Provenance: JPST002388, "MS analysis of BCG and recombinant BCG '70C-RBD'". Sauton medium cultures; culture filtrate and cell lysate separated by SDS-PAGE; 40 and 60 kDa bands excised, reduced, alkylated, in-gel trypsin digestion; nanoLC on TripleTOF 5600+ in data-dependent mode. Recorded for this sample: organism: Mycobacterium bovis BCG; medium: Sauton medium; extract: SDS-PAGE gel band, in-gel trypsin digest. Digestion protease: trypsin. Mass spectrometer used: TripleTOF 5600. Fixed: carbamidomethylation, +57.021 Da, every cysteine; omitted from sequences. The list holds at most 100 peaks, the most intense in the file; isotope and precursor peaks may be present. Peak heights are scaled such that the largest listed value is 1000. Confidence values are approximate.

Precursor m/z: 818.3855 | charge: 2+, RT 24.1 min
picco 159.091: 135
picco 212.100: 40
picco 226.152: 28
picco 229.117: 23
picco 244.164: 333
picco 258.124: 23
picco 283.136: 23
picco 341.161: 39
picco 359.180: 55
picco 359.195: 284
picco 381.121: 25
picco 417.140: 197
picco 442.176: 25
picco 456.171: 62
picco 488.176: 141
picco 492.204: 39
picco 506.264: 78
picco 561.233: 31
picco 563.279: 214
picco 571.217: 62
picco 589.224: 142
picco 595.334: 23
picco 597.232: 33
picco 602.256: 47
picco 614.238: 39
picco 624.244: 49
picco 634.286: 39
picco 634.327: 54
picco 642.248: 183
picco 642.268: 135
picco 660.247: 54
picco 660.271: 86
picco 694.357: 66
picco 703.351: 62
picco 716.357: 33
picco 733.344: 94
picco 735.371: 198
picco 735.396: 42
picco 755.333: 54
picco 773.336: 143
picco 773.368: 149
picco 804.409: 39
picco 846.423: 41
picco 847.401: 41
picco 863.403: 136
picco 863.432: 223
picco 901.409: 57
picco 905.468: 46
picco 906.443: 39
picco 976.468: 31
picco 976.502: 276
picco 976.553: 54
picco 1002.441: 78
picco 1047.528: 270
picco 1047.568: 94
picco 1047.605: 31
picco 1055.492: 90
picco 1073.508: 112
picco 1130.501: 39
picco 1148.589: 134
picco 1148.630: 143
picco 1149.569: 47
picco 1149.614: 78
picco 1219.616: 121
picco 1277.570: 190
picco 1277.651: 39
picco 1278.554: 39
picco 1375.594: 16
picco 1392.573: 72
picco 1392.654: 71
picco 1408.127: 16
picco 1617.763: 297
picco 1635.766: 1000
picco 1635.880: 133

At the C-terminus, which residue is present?
K (lysine).

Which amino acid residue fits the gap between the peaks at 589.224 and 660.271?
Spacing 71.047 -> alanine (A), residue mass 71.037.

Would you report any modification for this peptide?
Modifications to report: none.

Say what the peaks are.
159.09 = immonium W, 244.16 = y2+, 258.12 = int. WA, 359.18 = y7-H2O++, 359.20 = y3+, 417.14 = b3+, 488.18 = b4+, 506.26 = y4+, 563.28 = y5+, 571.22 = b5-H2O+, 589.22 = b5+, 634.33 = y6+, 642.25 = b6-H2O+, 660.27 = b6+, 694.36 = y13-H2O++, 703.35 = y13++, 735.37 = y7+, 755.33 = b7-H2O+, 773.34 = b7+, 863.43 = y8+, 901.41 = b8+, 976.50 = y9+, 1002.44 = b9+, 1047.53 = y10+, 1055.49 = b10-H2O+, 1073.51 = b10+, 1130.50 = b11+, 1148.59 = y11+, 1219.62 = y12+, 1277.57 = b12+, 1375.59 = b13-NH3+, 1392.57 = b13+, 1635.77 = precursor+

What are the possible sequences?
  DDWATALQTAGFDPK (confidence 99%)

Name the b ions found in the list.
b3, b4, b5, b6, b7, b8, b9, b10, b11, b12 and b13.